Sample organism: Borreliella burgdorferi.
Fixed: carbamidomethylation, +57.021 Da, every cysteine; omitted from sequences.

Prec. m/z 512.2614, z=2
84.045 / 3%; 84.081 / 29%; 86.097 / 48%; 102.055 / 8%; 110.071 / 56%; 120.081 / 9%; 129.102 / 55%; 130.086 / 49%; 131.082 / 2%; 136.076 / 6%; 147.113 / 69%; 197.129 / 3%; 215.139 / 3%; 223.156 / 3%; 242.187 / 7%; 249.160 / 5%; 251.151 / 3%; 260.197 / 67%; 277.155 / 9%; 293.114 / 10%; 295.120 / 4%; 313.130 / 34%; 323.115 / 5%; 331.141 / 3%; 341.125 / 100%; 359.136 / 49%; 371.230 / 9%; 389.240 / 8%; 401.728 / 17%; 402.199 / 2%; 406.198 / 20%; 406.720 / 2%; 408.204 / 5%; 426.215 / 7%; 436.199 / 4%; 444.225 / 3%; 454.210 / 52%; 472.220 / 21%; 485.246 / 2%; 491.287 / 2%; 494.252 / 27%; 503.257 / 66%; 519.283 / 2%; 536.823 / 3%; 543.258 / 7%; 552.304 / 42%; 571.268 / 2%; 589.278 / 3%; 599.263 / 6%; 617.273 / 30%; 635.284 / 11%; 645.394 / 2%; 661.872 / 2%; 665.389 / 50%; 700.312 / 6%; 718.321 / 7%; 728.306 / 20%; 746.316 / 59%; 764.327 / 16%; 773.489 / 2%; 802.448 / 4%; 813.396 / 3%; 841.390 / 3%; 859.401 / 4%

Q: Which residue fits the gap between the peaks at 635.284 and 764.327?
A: The gap is 129.043, which matches glutamate (E), residue mass 129.043.

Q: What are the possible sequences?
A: (+42.01)-GIQMYELK (99%)

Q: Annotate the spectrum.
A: 147.11 [y1], 260.20 [y2], 503.26 [precursor-H2O++], 746.32 [b6-H2O], 129.10 [y1-H2O], 454.21 [b4-H2O], 130.09 [y1-NH3], 86.10 [imm. L/I], 552.30 [y4], 617.27 [b5-H2O], 84.08 [imm. K-NH3], 472.22 [b4], 406.20 [y6++], 764.33 [b6], 635.28 [b5], 293.11 [internal YE], 371.23 [y3-H2O], 102.06 [imm. E], 389.24 [y3], 242.19 [y2-H2O], 136.08 [imm. Y], 859.40 [b7-H2O], 444.23 [a4], 84.05 [imm. E-H2O]

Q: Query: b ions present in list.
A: b4, b5 and b6.

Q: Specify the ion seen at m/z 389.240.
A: You are looking at y3 at m/z 389.240, which corresponds to the last 3 residues (ELK), charge 1+.

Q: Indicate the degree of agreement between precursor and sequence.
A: Using the theoretical m/z of 512.2626, one obtains an error of -2.4 ppm.